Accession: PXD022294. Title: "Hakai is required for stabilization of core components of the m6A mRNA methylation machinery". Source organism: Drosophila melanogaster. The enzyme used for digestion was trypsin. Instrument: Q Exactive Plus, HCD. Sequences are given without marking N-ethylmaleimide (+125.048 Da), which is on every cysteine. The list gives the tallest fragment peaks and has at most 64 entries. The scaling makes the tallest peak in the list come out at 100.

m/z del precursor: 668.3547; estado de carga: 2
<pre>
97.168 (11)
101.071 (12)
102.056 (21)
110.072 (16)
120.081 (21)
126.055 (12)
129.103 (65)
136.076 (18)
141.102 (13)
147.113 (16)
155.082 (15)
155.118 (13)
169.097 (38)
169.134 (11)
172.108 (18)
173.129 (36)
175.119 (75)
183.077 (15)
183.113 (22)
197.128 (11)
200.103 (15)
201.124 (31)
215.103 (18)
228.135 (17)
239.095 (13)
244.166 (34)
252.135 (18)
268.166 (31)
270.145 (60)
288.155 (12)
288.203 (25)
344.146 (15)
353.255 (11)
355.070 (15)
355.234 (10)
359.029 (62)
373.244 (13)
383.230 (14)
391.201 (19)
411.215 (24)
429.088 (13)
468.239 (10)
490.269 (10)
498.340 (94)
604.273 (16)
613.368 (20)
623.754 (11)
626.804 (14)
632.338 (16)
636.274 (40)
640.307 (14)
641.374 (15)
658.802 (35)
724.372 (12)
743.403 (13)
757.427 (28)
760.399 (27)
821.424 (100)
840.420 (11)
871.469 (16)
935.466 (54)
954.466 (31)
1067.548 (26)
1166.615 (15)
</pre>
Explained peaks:
147.11	y1 +K
244.17	y2 +P
391.20	y3 +M[Oxidation]
490.27	y4 +V
724.37	y6 +AY
821.42	y7 +P
411.22	y7^2+
935.47	y8 +N
468.24	y8^2+
201.12	b2 +LS
288.16	b3 +S
129.10	y1-H2O
757.43	y7-CH4SO
871.47	y8-CH4SO
183.11	b2-H2O
270.15	b3-H2O
383.23	b4-H2O
173.13	a2
136.08	immonium Y
Potential peptides:
* LSSINPAYVM[Oxidation]PK [near certain, 99%]
Modified residues: oxidation on M10
Monoisotopic mass: 1334.6904 Da
Matched intensity: 37%
Bonds covered: 9 of 11
Neutral mass: 1334.695 Da